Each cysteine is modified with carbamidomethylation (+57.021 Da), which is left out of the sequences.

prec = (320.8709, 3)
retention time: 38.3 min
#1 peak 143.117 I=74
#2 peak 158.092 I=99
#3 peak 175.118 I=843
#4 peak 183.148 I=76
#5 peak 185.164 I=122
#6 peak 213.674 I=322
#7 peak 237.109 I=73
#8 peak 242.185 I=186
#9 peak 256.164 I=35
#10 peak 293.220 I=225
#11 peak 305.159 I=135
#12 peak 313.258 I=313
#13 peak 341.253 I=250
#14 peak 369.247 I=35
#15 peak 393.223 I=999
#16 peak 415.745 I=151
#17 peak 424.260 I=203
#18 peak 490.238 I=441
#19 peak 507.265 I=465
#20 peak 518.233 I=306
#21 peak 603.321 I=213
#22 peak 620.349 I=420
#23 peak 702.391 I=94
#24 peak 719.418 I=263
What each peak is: 175.118 = y1; 393.223 = y3; 507.265 = y4; 620.349 = y5; 719.418 = y6; 424.260 = y7^2; 242.185 = b2; 341.253 = b3; 158.092 = y1-NH3; 305.159 = y2-NH3; 490.238 = y4-NH3; 603.321 = y5-NH3; 702.391 = y6-NH3; 415.745 = y7-NH3^2; 313.258 = a3
Candidates, best first:
1. LKVINAFR 0.99
Calculated monoisotopic mass: 959.5916 Da | Intensity explained: 80% | Bond coverage: 6 of 7 | Measured neutral mass: 959.591 Da | Order not shown by the fragments: A6-F7

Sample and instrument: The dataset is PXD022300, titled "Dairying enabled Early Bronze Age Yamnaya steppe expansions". Cleaved with trypsin. MS used: Q Exactive HF.